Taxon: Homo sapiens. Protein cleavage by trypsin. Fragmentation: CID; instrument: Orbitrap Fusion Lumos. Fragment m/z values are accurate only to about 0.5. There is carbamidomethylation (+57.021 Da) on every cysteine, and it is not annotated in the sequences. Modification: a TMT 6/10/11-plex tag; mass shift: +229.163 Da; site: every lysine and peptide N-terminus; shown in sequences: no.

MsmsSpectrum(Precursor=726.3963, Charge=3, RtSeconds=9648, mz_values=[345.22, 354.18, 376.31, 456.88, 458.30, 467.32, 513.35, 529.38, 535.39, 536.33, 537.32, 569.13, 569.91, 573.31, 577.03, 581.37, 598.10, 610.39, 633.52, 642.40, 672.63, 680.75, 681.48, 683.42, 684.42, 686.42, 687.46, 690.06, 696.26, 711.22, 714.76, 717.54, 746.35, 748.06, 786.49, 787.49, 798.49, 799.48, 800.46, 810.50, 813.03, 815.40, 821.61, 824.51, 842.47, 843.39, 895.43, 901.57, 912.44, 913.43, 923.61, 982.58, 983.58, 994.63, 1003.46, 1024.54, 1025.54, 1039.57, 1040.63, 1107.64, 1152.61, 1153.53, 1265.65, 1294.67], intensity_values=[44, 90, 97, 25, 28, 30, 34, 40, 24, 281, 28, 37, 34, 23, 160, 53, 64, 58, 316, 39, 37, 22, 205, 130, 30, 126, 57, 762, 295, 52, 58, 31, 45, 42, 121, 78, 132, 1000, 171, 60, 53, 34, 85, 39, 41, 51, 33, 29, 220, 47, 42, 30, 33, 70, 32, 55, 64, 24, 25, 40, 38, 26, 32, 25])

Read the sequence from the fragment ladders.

The precursor's neutral mass is 2176.167 Da, given m/z 726.3963 and charge 3+.

y ladder (C-terminus first), start = water + proton (19.018):
y1 376.31: +357.29 = K(+229.16)
y2 536.33: +160.02 = C(+57.02)
y3 683.42: +147.09 = F
y4 798.49: +115.07 = D
y5 912.44: +113.95 = N
y6 1025.54: +113.10 = L/I
Last y -> MH+ (whole peptide): 1151.63 = a gap (residues unknown)

Stepping through the b ions from the N-terminus, beginning from a proton (1.007):
b 573.31: +572.30 = a gap (residues unknown)
b 686.42: +113.11 = L/I
b 799.48: +113.06 = L/I
b 1024.54: +225.06 = possibly P + Q
b 1152.61: +128.07 = Q
b 1265.65: +113.04 = L/I

What the steps support is [572.30 Da]LL[225.06 Da]QLNDFCK; they leave the rest open. Any L could be I.

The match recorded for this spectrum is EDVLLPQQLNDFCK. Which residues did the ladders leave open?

The gap of 572.30 is [TMT6plex]-EDV, calculated 572.301.
The gap of 225.06 is PQ, calculated 225.111.
Calculated mass 2176.160 Da; observed 2176.167 Da.

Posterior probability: 99%
Annotation:
  376.31 y1
  536.33 y2
  537.32 y2 13C
  573.31 b3
  577.03 b8^2+
  633.52 b9^2+
  681.48 b10-18^2+ or y9-17^2+
  683.42 y3
  684.42 y3 13C
  686.42 b4
  687.46 b4 13C
  690.06 y9^2+
  746.35 y10^2+
  748.06 b11^2+
  798.49 y4
  799.48 b5
  800.46 b5 13C
  821.61 b12^2+
  895.43 y5-17
  912.44 y5
  913.43 y5 13C
  1024.54 b7
  1025.54 y6
  1152.61 b8
  1265.65 b9